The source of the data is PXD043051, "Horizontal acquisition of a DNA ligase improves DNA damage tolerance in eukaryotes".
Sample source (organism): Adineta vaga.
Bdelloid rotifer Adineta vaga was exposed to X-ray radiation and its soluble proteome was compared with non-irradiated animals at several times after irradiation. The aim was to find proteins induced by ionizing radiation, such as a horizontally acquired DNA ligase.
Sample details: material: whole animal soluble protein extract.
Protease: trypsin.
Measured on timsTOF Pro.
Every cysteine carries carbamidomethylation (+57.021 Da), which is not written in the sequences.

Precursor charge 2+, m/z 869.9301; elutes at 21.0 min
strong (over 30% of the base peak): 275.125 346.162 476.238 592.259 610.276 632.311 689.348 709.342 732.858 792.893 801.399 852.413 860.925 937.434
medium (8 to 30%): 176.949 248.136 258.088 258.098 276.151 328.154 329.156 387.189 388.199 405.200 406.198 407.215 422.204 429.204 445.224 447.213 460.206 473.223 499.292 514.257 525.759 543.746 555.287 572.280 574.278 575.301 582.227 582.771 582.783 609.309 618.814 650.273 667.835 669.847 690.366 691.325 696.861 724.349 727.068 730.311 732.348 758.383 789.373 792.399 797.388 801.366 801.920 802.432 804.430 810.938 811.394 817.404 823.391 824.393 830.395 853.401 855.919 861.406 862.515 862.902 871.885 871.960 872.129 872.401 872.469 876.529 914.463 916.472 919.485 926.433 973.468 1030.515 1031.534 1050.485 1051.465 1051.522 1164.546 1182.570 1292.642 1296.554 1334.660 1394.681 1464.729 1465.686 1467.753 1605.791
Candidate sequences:
* HHATYVNNLNVAEEK: confident
Elemental formula: C75H115N23O25
Calculated monoisotopic mass: 1737.8434 Da
Precursor mass error: +1.3 ppm
Explained intensity: 58%
Observed mass: 1737.846 Da
Peak labels: 476.238 y_4, 801.399 y_14 2+, 860.925 prec-H2O 2+, 709.342 b_6, 275.125 b_2, 689.348 y_6, 592.259 b_5-H2O, 632.311 b_11 2+, 610.276 b_5, 792.893 y_14-NH3 2+, 937.434 b_8, 346.162 b_3, 732.858 y_13 2+, 1292.642 y_11, 447.213 b_4, 582.783 b_10 2+, 916.472 y_8, 525.759 b_9 2+, 1464.729 y_13, 1164.546 b_10, 667.835 b_12 2+, 1030.515 y_9, 861.406 prec-NH3 2+, 387.189 y_3-H2O, 574.278 b_10-NH3 2+, 276.151 y_2, 802.432 y_7, 823.391 b_7, 575.301 y_5, 429.204 b_4-H2O, 1334.660 b_12, 460.206 b_8-H2O 2+, 405.200 y_3, 724.349 y_13-NH3 2+, 732.348 b_13 2+, 691.325 b_6-H2O, 792.399 y_14-H2O 2+, 328.154 b_3-H2O